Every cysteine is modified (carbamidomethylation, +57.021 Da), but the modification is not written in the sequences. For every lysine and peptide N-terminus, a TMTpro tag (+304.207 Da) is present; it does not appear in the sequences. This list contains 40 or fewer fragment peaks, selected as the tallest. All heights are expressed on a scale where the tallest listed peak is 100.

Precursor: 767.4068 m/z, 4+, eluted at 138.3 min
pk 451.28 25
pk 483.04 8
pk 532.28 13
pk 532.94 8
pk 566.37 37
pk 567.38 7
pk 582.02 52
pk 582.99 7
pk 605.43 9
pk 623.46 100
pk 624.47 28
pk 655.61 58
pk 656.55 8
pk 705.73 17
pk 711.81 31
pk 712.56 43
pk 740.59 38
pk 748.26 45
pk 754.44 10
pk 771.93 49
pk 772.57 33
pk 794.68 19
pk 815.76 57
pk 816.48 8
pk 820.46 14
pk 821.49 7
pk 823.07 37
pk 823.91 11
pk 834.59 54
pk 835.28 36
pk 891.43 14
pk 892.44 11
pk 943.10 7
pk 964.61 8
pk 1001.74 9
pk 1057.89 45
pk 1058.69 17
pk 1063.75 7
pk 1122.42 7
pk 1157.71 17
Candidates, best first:
* CLAAEDVVFIGPDTHAIQAMGDK	90%
Modified residues: only the fixed ones; Theoretical neutral mass: 3065.5811 Da; Precursor mass error: +5.5 ppm; Cleavages seen: 9 of 22; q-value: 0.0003; Taxon: Homo sapiens; Stretches of unproven order: C1-D6, V8-I10, P12-I17, Q18-A19
Peak labels: {"y3": 623.46, "b17++": 1057.89, "b11++": 740.59, "y13++": 823.07, "y2": 566.37, "y3 iso1": 624.47, "y1": 451.28, "y12++": 794.68, "b7++": 532.28, "y4": 754.44, "y3-H2O": 605.43, "b6++": 483.04, "b6": 964.61, "y2 iso1": 567.38, "b7": 1063.75}

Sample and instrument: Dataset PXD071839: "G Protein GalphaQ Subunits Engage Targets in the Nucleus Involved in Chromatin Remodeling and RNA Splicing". The sample is from Homo sapiens. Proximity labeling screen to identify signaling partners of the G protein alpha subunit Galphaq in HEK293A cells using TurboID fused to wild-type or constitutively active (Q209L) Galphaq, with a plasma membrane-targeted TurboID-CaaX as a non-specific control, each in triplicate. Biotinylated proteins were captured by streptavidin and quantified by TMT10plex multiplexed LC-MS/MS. Recorded for this sample: strain: HEK293A; material: cells; extract: streptavidin pulldown of biotinylated proteins; multiplexed conditions: Galphaq(Q209L)-TurboID, Galphaq(wild type)-TurboID, TurboID-CaaX control. The digestion used trypsin. Instrument: Orbitrap Fusion; fragmentation: CID. MS2 resolution: low (0.5 m/z tolerance).